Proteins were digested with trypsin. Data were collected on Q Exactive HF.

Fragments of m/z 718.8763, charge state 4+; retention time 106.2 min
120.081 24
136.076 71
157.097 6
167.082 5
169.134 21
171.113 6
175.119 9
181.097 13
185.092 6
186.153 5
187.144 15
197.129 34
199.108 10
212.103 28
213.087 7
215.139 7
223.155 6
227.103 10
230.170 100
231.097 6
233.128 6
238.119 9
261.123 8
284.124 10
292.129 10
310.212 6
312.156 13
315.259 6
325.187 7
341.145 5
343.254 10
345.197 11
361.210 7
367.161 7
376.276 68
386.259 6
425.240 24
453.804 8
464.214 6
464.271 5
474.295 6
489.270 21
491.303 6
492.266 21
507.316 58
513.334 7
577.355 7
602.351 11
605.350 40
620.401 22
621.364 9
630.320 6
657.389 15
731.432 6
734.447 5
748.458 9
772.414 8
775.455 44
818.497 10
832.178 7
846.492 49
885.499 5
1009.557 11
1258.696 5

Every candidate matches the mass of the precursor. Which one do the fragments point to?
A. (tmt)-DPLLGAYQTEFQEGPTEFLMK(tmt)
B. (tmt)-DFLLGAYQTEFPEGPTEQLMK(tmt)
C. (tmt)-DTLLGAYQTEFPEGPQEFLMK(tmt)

Choice B ((tmt)-DFLLGAYQTEFPEGPTEQLMK(tmt)). The counts of b and y ions that match are 4 for A, 10 for B and 4 for C.

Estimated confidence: almost certain
Annotation: immonium F (120.081) | immonium Y (136.076) | LG internal (171.113) | PT-H2O internal (181.097) | PT internal (199.108) | TE-H2O internal (213.087) | PE internal (227.103) | whole tag (230.170) | TE internal (231.097) | PEG internal (284.124) | YQ internal (292.129) | b1 (345.197) | y1 (376.276) | AYQT internal (464.214) | a2 (464.271) | b2 (492.266) | y2 (507.316) | a3 (577.355) | b3 (605.350) | y3 (620.401) | y4-NH3 (731.432) | y4 (748.458) | b5 (775.455) | a6 (818.497) | b6 (846.492) | b7 (1009.557)